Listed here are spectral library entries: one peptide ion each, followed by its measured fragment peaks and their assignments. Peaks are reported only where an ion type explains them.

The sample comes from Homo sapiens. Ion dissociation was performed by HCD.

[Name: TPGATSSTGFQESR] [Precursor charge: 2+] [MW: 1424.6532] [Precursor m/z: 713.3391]
* 155.083 -> 141 int PG
* 171.114 -> 325 a2+
* 175.120 -> 81 y1+
* 199.110 -> 234 b2+
* 226.120 -> 254 int PGA
* 238.121 -> 126 b3-H2O+
* 256.132 -> 304 b3+
* 262.153 -> 276 y2+
* 299.173 -> 273 a4+
* 309.158 -> 200 b4-H2O+
* 327.168 -> 433 b4+
* 391.198 -> 84 y3+
* 410.207 -> 146 b5-H2O+
* 428.218 -> 133 b5+
* 497.240 -> 48 b6-H2O+
* 519.254 -> 147 y4+
* 584.272 -> 41 b7-H2O+
* 653.809 -> 178 y13-H2O++
* 662.814 -> 859 y13++
* 666.329 -> 102 y5+
* 685.315 -> 31 b8-H2O+
* 704.334 -> 390 precursor-H2O++
* 723.347 -> 359 y6+
* 824.392 -> 303 y7+
* 911.428 -> 477 y8+
* 981.445 -> 27 y9-NH3+
* 998.459 -> 835 y9+
* 1099.510 -> 999 y10+
* 1170.541 -> 215 y11+
* 1227.571 -> 627 y12+
Match confidence: very high

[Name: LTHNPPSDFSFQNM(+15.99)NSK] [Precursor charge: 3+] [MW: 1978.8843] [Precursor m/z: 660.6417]
* 110.073 -> 52 immonium H
* 120.082 -> 999 immonium F
* 129.103 -> 40 y1-H2O+
* 147.115 -> 28 y1+
* 207.114 -> 90 int FS-CO
* 234.148 -> 59 y2+
* 235.110 -> 52 int FS
* 252.111 -> 89 int HN
* 276.135 -> 67 int FQ
* 300.122 -> 45 int PSD
* 348.191 -> 55 y3+
* 352.200 -> 75 b3+
* 369.170 -> 67 y6++
* 397.177 -> 77 int PPSD
* 442.703 -> 86 y7++
* 466.244 -> 265 b4+
* 495.230 -> 67 y4+
* 505.246 -> 79 b9++
* 545.276 -> 76 y5-CH4SO+
* 609.270 -> 539 y5+
* 622.292 -> 48 b11++
* 673.332 -> 85 y6-CH4SO+
* 720.306 -> 249 y6-NH3+
* 734.350 -> 59 b13-H2O++
* 737.328 -> 477 y6+
* 820.407 -> 138 y7-CH4SO+
* 862.407 -> 208 b8+
* 867.372 -> 69 y7-NH3+
* 884.404 -> 263 y7+
* 907.436 -> 68 y8-CH4SO+
* 954.420 -> 58 y8-NH3+
* 971.436 -> 248 y8+
* 1078.513 -> 152 b10-H2O+
* 1079.509 -> 173 b10-NH3+
* 1096.517 -> 164 b10+
Match confidence: very high

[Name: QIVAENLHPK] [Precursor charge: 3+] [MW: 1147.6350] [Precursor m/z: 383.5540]
* 110.073 -> 689 immonium H
* 129.104 -> 206 y1-H2O+
* 130.089 -> 53 y1-NH3+
* 143.120 -> 216 int VA-CO
* 147.115 -> 252 y1+
* 171.115 -> 178 int VA
* 173.094 -> 348 int AE-CO
* 191.120 -> 78 y3++
* 201.089 -> 232 int AE
* 214.157 -> 343 a2+
* 224.142 -> 307 b2-H2O+
* 225.126 -> 90 b2-NH3+
* 226.086 -> 39 int EN-H2O
* 226.159 -> 86 y2-H2O+
* 235.122 -> 101 int HP
* 242.152 -> 51 b2+
* 244.095 -> 37 int EN
* 244.168 -> 999 y2+
* 251.153 -> 83 int LH
* 315.133 -> 48 int AEN
* 323.211 -> 478 b3-H2O+
* 324.194 -> 152 b3-NH3+
* 360.200 -> 201 y6-H2O++
* 363.218 -> 93 y3-H2O+
* 365.198 -> 303 int NLH
* 369.204 -> 62 y6++
* 377.552 -> 301 precursor-H2O+++
* 381.231 -> 311 y3+
* 394.249 -> 508 b4-H2O+
* 404.724 -> 528 y7++
* 454.258 -> 166 y8++
* 494.240 -> 213 int ENLH
* 494.314 -> 152 y4+
* 523.291 -> 177 b5-H2O+
* 591.332 -> 85 y5-NH3+
* 608.358 -> 589 y5+
* 637.339 -> 212 b6-H2O+
* 720.382 -> 67 y6-NH3+
* 737.403 -> 567 y6+
* 750.421 -> 99 b7-H2O+
* 791.408 -> 63 y7-NH3+
* 808.440 -> 485 y7+
Match confidence: very high